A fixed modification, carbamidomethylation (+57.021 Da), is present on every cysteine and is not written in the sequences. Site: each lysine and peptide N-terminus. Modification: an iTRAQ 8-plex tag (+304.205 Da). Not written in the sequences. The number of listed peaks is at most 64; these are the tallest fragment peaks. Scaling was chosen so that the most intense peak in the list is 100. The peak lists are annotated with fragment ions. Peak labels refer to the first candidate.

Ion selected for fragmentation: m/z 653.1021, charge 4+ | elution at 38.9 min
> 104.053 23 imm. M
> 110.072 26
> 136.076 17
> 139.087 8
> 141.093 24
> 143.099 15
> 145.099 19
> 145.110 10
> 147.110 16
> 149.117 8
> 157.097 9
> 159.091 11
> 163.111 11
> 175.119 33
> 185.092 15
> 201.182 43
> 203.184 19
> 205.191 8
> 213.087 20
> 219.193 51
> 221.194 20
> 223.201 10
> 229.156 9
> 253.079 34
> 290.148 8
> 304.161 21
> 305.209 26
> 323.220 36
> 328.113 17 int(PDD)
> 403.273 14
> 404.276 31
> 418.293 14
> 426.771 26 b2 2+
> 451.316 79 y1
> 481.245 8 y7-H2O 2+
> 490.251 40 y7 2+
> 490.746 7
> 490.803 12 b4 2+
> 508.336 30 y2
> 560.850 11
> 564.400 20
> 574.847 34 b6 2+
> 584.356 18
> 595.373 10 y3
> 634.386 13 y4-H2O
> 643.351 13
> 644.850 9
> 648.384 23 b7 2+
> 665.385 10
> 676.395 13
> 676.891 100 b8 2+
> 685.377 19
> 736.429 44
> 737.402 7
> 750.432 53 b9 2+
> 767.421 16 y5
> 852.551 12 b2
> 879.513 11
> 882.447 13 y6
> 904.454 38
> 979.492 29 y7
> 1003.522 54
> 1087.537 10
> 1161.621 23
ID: KN[Deamidated]AGPAFGFMPDDGSGK (99%)
Modified residues: deamidation on N2; Error: +2.7 ppm; Intensity explained: 38%; Bond coverage: 12 of 16; Source protein: Gelsolin (C7M84_011321, A0A3R7MUZ7); Species: Penaeus vannamei; Precursor neutral mass: 2608.379 Da; Residues the ladder does not order: K1-N2, A3-G4, P5-A6, D13-G14

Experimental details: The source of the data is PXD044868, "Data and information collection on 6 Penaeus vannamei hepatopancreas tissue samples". This sample is of Penaeus vannamei origin. Sample conditions: material: hepatopancreas; treatment: white spot syndrome virus infection; time: 12 h post infection. The digesting enzyme was trypsin. Instrument = Q Exactive HF.